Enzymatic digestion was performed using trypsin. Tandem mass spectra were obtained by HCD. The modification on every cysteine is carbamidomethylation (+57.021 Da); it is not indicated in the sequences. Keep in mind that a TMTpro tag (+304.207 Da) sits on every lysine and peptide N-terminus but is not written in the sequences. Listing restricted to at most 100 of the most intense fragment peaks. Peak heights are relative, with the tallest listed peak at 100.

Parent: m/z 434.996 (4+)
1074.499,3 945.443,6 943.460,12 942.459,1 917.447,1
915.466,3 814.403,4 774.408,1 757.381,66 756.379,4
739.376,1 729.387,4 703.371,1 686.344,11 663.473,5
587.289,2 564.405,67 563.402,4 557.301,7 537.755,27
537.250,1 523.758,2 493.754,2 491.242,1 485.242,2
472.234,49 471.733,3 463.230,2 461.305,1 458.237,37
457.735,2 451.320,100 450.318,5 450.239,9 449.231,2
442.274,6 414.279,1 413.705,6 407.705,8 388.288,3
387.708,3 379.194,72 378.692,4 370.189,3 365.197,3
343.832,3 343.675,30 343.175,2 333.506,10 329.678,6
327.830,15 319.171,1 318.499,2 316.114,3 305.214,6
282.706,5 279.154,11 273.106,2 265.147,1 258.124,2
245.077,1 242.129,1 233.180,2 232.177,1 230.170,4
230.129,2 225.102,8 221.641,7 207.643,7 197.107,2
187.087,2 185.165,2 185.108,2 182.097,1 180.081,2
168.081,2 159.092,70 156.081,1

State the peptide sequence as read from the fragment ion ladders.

The precursor at m/z 434.996, charge 4+, has a neutral mass of 1735.955 Da.

Stepping through the y ions from the C-terminus, beginning from water plus a proton (19.018):
y1 451.320: +432.302 = K(+304.21)
y2 564.405: +113.085 = L/I
y3 663.473: +99.068 = V
Step from the last y ion to MH+: 1073.49 = a gap, not read here

b series, reading in from the N-terminus, initial value a proton (1.007):
b1 442.274: +441.267 = H with the terminal +304.21
b2 557.301: +115.027 = D
b3 686.344: +129.043 = E
b4 757.381: +71.037 = A
b5 943.460: +186.079 = W
b6 1074.499: +131.039 = M
From the final b ion to the whole peptide (MH+ minus water): 644.45 = a gap, not read here

HDEAWMVLK matches; calculated mass 1735.958 Da. The ladders do not distinguish L from I.

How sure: confident, 99%
Assigned peaks:
* 159.092 = Imm-W
* 221.641 = b1²⁺
* 230.129 = internal AW-CO
* 245.077 = internal DE
* 258.124 = internal AW
* 279.154 = b2²⁺
* 282.706 = y2²⁺
* 305.214 = tag ion
* 316.114 = internal DEA
* 343.675 = b3²⁺
* 370.189 = b4-H2O²⁺
* 379.194 = b4²⁺
* 414.279 = a1
* 442.274 = b1
* 451.320 = y1
* 463.230 = b5-H2O²⁺
* 472.234 = b5²⁺
* 537.755 = b6²⁺
* 557.301 = b2
* 564.405 = y2
* 587.289 = b7²⁺
* 663.473 = y3
* 686.344 = b3
* 729.387 = a4
* 739.376 = b4-H2O
* 757.381 = b4
* 915.466 = a5
* 943.460 = b5
* 1074.499 = b6